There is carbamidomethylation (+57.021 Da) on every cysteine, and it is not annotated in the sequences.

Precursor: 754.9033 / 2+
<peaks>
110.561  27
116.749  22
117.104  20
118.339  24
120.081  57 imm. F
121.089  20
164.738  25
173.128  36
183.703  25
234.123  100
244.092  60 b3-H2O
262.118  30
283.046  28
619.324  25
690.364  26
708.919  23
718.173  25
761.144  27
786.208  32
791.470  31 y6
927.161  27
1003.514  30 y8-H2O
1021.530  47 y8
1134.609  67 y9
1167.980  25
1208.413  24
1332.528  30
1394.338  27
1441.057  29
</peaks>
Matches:
1) SSSILDDVLRFEK - 0.90
Modified residues: none
Theoretical neutral mass: 1507.7882 Da
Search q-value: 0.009
Protein: Fibrinogen gamma chain (FGG, A0A671YIN0)
Position in protein: 108-120
Measured neutral mass: 1507.792 Da
Order not shown by the fragments: S1-I4, V8-K13

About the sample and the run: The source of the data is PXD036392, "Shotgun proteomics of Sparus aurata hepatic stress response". The analysed material came from Sparus aurata. Sample details: material: liver; trial: net handling; time: 45 days. Proteins were cut into peptides with trypsin. Spectra were acquired on Q Exactive.